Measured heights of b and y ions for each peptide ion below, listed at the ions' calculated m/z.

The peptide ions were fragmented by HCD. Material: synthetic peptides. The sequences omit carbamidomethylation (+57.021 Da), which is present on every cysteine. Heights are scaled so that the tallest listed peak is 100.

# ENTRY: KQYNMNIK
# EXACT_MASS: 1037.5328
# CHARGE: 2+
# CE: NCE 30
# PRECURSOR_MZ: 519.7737
| m/e | INTENSITY % | Annotation |
| ---: | ---: | ---: |
| 782.387 | 100 | y6 |
| 147.113 | 99 | y1 |
| 910.445 | 70 | y7 |
| 892.435 | 31 | b7 |
| 260.197 | 28 | y2 |
| 374.240 | 20 | y3 |
| 779.350 | 12 | b6 |
| 505.280 | 11 | y4 |
| 420.224 | 10 | b3 |
| 446.721 | 10 | b7++ |
| 619.323 | 10 | y5 |
| 257.161 | 6 | b2 |

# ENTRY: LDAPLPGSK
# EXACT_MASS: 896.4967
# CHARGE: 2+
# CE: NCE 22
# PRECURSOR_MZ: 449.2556
| m/e | INTENSITY % | Annotation |
| ---: | ---: | ---: |
| 598.356 | 100 | y6 |
| 229.118 | 90 | b2 |
| 669.393 | 85 | y7 |
| 335.200 | 50 | y7++ |
| 300.155 | 45 | b3 |
| 784.420 | 43 | y8 |
| 388.219 | 39 | y4 |
| 299.682 | 20 | y6++ |
| 501.303 | 10 | y5 |
| 147.113 | 5 | y1 |
| 510.292 | 4 | b5 |
| 251.155 | 3 | y5++ |

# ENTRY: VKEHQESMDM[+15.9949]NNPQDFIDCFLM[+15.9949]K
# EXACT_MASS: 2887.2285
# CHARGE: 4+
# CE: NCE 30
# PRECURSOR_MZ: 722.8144
| m/e | INTENSITY % | Annotation |
| ---: | ---: | ---: |
| 730.301 | 100 | b12++ |
| 829.358 | 94 | y6 |
| 829.371 | 94 | y13++ |
| 900.370 | 46 | b15++ |
| 942.442 | 35 | y7 |
| 715.328 | 35 | y11++ |
| 973.904 | 30 | b16++ |
| 1204.538 | 27 | y9 |
| 714.331 | 25 | y5 |
| 294.148 | 24 | y2 |
| 673.279 | 23 | b11++ |
| 1089.511 | 18 | y8 |
| 519.554 | 15 | b13+++ |
| 407.232 | 15 | y3 |
| 147.113 | 13 | y1 |
| 600.582 | 12 | b15+++ |
| 842.856 | 12 | b14++ |
| 554.301 | 12 | y4 |
| 542.740 | 10 | b9++ |
| 487.203 | 9 | b12+++ |
| 471.725 | 8 | y7++ |
| 616.258 | 8 | b10++ |
| 778.827 | 7 | b13++ |
| 969.446 | 7 | b8 |
| 1459.594 | 7 | b12 |
| 494.272 | 6 | b4 |
| 1084.473 | 6 | b9 |
| 622.331 | 6 | b5 |
| 485.227 | 5 | b8++ |
| 751.373 | 5 | b6 |
| 228.171 | 4 | b2 |
| 357.669 | 4 | y5++ |
| 838.405 | 4 | b7 |
| 415.183 | 3 | y6++ |

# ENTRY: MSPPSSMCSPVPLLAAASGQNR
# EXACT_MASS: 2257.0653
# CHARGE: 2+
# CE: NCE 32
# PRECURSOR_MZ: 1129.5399
| m/e | INTENSITY % | Annotation |
| ---: | ---: | ---: |
| 1020.504 | 100 | y20++ |
| 1097.606 | 27 | y11 |
| 1293.727 | 18 | y13 |
| 1380.759 | 8 | y14 |
| 1540.790 | 7 | y15 |
| 774.385 | 6 | y8 |
| 703.348 | 5 | y7 |
| 887.469 | 4 | y9 |
| 632.311 | 4 | y6 |
| 561.274 | 4 | y5 |
| 971.977 | 3 | y19++ |
| 500.217 | 3 | b5 |
| 1942.947 | 3 | y19 |
| 1671.831 | 3 | y16 |
| 175.119 | 2 | y1 |
| 1758.863 | 2 | y17 |
| 965.353 | 2 | b9 |
| 1161.474 | 2 | b11 |
| 718.290 | 2 | b7 |
| 1845.895 | 2 | y18 |
| 474.242 | 2 | y4 |
| 587.249 | 1 | b6 |
| 1196.675 | 1 | y12 |
| 878.320 | 1 | b8 |
| 1000.553 | 1 | y10 |
| 289.162 | 1 | y2 |
| 219.080 | 1 | b2 |
| 316.133 | 1 | b3 |
| 413.185 | 1 | b4 |

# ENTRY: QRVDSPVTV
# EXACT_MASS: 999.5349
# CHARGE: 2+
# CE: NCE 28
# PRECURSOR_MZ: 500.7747
| m/e | INTENSITY % | Annotation |
| ---: | ---: | ---: |
| 782.416 | 100 | b7 |
| 219.134 | 70 | y2 |
| 586.294 | 28 | b5 |
| 342.177 | 26 | b6++ |
| 442.235 | 23 | b8++ |
| 883.463 | 12 | b8 |
| 499.262 | 9 | b4 |
| 118.086 | 8 | y1 |
| 391.711 | 5 | b7++ |
| 415.255 | 2 | y4 |
| 293.651 | 2 | b5++ |
| 683.347 | 1 | b6 |
| 285.167 | 1 | b2 |
| 384.235 | 1 | b3 |
| 502.287 | 1 | y5 |

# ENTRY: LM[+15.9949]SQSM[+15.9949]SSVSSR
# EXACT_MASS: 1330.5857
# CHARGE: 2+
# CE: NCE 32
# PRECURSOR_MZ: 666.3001
| m/e | INTENSITY % | Annotation |
| ---: | ---: | ---: |
| 1071.474 | 100 | y10 |
| 261.127 | 74 | b2 |
| 856.383 | 57 | y8 |
| 349.183 | 43 | y3 |
| 622.315 | 39 | y6 |
| 535.283 | 19 | y5 |
| 769.351 | 18 | y7 |
| 984.441 | 17 | y9 |
| 348.159 | 15 | b3 |
| 448.251 | 13 | y4 |
| 609.758 | 13 | y11++ |
| 262.151 | 9 | y2 |
| 175.119 | 8 | y1 |
| 476.217 | 6 | b4 |
| 536.240 | 4 | y10++ |
| 563.249 | 3 | b5 |
| 1218.509 | 2 | y11 |
| 428.695 | 2 | y8++ |
| 492.724 | 2 | y9++ |
| 710.285 | 1 | b6 |
| 385.179 | 1 | y7++ |
| 797.317 | 1 | b7 |
| 884.349 | 1 | b8 |
| 983.417 | 1 | b9 |

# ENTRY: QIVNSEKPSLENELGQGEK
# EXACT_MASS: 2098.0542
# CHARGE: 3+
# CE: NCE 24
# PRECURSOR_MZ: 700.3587
| m/e | INTENSITY % | Annotation |
| ---: | ---: | ---: |
| 929.463 | 100 | y17++ |
| 242.150 | 54 | b2 |
| 879.929 | 45 | y16++ |
| 341.218 | 10 | b3 |
| 822.907 | 9 | y15++ |
| 518.257 | 7 | y5 |
| 631.341 | 7 | y6 |
| 874.427 | 6 | y8 |
| 1300.638 | 6 | y12 |
| 650.823 | 4 | y12++ |
| 779.391 | 3 | y14++ |
| 714.870 | 3 | y13++ |
| 1003.469 | 3 | y9 |
| 333.177 | 2 | y3 |
| 760.384 | 2 | y7 |
| 734.868 | 2 | b13++ |
| 986.005 | 2 | y18++ |
| 455.261 | 2 | b4 |
| 147.113 | 2 | y1 |
| 613.325 | 1 | b11++ |
| 670.346 | 1 | b12++ |
| 437.717 | 1 | y8++ |
| 671.336 | 1 | b6 |
| 502.238 | 1 | y9++ |

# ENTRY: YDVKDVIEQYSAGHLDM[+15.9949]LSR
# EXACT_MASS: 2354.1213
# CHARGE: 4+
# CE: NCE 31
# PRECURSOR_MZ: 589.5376
| m/e | INTENSITY % | Annotation |
| ---: | ---: | ---: |
| 551.769 | 100 | y10++ |
| 633.301 | 97 | y11++ |
| 720.356 | 70 | b6 |
| 833.440 | 32 | b7 |
| 472.735 | 32 | y8++ |
| 508.253 | 31 | y9++ |
| 761.851 | 27 | y13++ |
| 697.330 | 24 | y12++ |
| 279.098 | 22 | b2 |
| 637.297 | 20 | y5 |
| 750.381 | 19 | y6 |
| 444.224 | 18 | y7++ |
| 621.288 | 15 | b5 |
| 962.483 | 13 | b8 |
| 175.119 | 12 | y1 |
| 944.462 | 11 | y8 |
| 522.270 | 11 | y4 |
| 481.745 | 9 | b8++ |
| 659.995 | 9 | y17+++ |
| 693.018 | 8 | y18+++ |
| 1090.542 | 7 | b9 |
| 262.151 | 6 | y2 |
| 731.360 | 6 | y19+++ |
| 545.774 | 6 | b9++ |
| 378.166 | 5 | b3 |
| 818.393 | 5 | y14++ |
| 375.235 | 5 | y3 |
| 887.440 | 5 | y7 |
| 1102.531 | 5 | y10 |
| 506.261 | 4 | b4 |
| 422.536 | 4 | y11+++ |
| 925.441 | 4 | y16++ |
| 360.682 | 4 | b6++ |
| 1015.499 | 3 | y9 |
| 417.224 | 3 | b7++ |
| 465.222 | 2 | y12+++ |
| 368.182 | 2 | y10+++ |

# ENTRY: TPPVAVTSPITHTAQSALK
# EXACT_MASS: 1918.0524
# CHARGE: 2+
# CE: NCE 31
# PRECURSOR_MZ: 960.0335
| m/e | INTENSITY % | Annotation |
| ---: | ---: | ---: |
| 909.510 | 100 | y18++ |
| 1354.733 | 94 | y13 |
| 1166.653 | 87 | y11 |
| 1720.959 | 56 | y17 |
| 199.108 | 55 | b2 |
| 466.266 | 52 | b5 |
| 1253.685 | 50 | y12 |
| 565.334 | 43 | b6 |
| 1453.801 | 39 | y14 |
| 1524.838 | 38 | y15 |
| 860.983 | 34 | y17++ |
| 296.160 | 29 | b3 |
| 395.229 | 27 | b4 |
| 956.516 | 22 | y9 |
| 147.113 | 22 | y1 |
| 855.468 | 19 | y8 |
| 718.409 | 17 | y7 |
| 617.362 | 14 | y6 |
| 331.234 | 13 | y3 |
| 753.414 | 13 | b8 |
| 762.923 | 12 | y15++ |
| 418.266 | 12 | y4 |
| 1623.906 | 10 | y16 |
| 666.382 | 10 | b7 |
| 260.197 | 9 | y2 |
| 727.404 | 8 | y14++ |
| 830.439 | 6 | b17++ |
| 546.325 | 5 | y5 |
| 1201.658 | 5 | b12 |
| 886.981 | 5 | b18++ |
| 583.830 | 5 | y11++ |
| 963.551 | 4 | b10 |
| 677.870 | 4 | y13++ |
| 1501.801 | 3 | b15 |
| 812.457 | 3 | y16++ |
| 751.404 | 3 | b15++ |

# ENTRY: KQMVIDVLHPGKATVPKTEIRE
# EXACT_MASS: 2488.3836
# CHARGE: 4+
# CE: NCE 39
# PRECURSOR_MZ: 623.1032
| m/e | INTENSITY % | Annotation |
| ---: | ---: | ---: |
| 872.484 | 100 | y7 |
| 647.336 | 70 | y5 |
| 417.246 | 33 | y3 |
| 436.745 | 26 | y7++ |
| 713.407 | 26 | y13++ |
| 775.431 | 25 | y6 |
| 715.381 | 13 | b6 |
| 546.288 | 12 | y4 |
| 927.533 | 12 | b8 |
| 814.449 | 11 | b7 |
| 1425.806 | 11 | y13 |
| 1143.637 | 11 | y10 |
| 257.161 | 10 | b2 |
| 388.201 | 9 | b3 |
| 1072.600 | 9 | y9 |
| 971.552 | 9 | y8 |
| 487.270 | 7 | b4 |
| 600.354 | 7 | b5 |
| 148.060 | 6 | y1 |
| 664.880 | 6 | y12++ |
| 304.162 | 5 | y2 |
| 945.526 | 5 | y17++ |
| 1002.068 | 4 | y18++ |
| 972.559 | 4 | b18++ |
| 781.936 | 4 | y14++ |
| 1328.753 | 3 | y12 |
| 475.940 | 3 | y13+++ |
| 636.370 | 3 | y11++ |
| 1271.732 | 2 | y11 |
| 521.626 | 2 | y14+++ |
| 532.800 | 2 | b9++ |
| 709.403 | 2 | b13++ |

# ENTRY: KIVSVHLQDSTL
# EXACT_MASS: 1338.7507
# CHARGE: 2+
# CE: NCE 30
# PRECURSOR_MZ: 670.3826
| m/e | INTENSITY % | Annotation |
| ---: | ---: | ---: |
| 510.795 | 100 | b9++ |
| 233.150 | 88 | y2 |
| 1098.579 | 83 | y10 |
| 554.311 | 73 | b10++ |
| 813.410 | 67 | y7 |
| 664.414 | 59 | b6 |
| 604.835 | 57 | b11++ |
| 341.255 | 51 | b3 |
| 777.498 | 51 | b7 |
| 242.186 | 44 | b2 |
| 527.355 | 43 | b5 |
| 999.511 | 43 | y9 |
| 453.282 | 39 | b8++ |
| 563.267 | 30 | y5 |
| 905.557 | 29 | b8 |
| 132.102 | 28 | y1 |
| 1020.584 | 27 | b9 |
| 1107.616 | 27 | b10 |
| 1211.663 | 25 | y11 |
| 676.351 | 17 | y6 |
| 332.711 | 14 | b6++ |
| 912.479 | 12 | y8 |
| 428.287 | 11 | b4 |
| 320.182 | 10 | y3 |
| 389.253 | 9 | b7++ |
| 1208.663 | 7 | b11 |
| 435.209 | 7 | y4 |